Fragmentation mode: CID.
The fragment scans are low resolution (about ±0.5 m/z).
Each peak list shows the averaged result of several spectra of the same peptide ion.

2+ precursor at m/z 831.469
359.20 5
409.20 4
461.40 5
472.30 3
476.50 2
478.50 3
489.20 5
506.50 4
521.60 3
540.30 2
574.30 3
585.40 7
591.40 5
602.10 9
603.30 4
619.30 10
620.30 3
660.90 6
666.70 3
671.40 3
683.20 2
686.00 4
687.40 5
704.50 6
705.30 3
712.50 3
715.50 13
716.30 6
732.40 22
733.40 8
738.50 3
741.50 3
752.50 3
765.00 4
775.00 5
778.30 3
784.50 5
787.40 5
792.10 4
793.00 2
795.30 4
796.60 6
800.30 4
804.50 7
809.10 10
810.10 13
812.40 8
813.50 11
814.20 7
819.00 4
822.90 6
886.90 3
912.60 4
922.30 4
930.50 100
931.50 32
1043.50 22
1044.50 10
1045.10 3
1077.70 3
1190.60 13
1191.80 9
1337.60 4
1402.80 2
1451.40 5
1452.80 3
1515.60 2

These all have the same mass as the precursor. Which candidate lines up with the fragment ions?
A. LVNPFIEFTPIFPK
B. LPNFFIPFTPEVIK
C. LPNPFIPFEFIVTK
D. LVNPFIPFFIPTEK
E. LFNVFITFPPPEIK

Answer: B (LPNFFIPFTPEVIK).

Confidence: 99%
Explained peaks: 359.20 y3 | 472.30 b4 | 585.40 y5 | 591.40 a5 | 619.30 b5 | 620.30 b5 13C | 715.50 b6-17 | 732.40 b6 | 733.40 b6 13C | 775.00 y13^2 | 812.40 b7-17 | 930.50 y8 | 931.50 y8 13C | 1043.50 y9 | 1044.50 y9 13C | 1077.70 b9 | 1190.60 y10 | 1402.80 b12